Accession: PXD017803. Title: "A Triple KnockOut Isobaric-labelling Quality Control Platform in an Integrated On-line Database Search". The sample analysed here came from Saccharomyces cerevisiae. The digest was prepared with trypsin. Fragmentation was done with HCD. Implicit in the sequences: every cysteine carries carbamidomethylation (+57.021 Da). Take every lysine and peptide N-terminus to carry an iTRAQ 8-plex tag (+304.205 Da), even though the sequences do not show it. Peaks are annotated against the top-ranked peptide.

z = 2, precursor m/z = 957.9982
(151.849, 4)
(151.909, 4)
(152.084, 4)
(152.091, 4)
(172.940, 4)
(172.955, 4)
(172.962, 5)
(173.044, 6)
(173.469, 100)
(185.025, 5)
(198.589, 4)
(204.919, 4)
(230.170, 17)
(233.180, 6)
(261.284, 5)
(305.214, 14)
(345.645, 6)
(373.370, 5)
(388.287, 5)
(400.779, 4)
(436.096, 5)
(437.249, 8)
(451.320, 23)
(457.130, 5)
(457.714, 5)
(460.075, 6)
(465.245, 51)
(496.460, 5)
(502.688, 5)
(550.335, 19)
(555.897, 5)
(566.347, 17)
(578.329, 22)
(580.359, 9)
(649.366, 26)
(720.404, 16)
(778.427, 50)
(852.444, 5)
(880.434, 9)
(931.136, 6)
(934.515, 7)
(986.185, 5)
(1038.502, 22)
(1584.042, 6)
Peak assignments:
451.320 y1 +K
566.347 y2 +D
778.427 y4 +PD
934.515 y6 +GV
465.245 b1 +C
578.329 b2 +I
649.366 b3 +A
720.404 b4 +A
880.434 b5 +C
1038.502 b7 +TG
437.249 a1
550.335 a2
852.444 a5
305.214 tag ion
Plausible peptides:
1) CIAACTGVPDDK: secure
Modified residues: only the fixed ones
Calculated mass: 1913.9800 Da
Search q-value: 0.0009
Protein: Fatty acid synthase subunit beta (FAS1, P07149)
Species: Saccharomyces cerevisiae
Observed mass: 1913.982 Da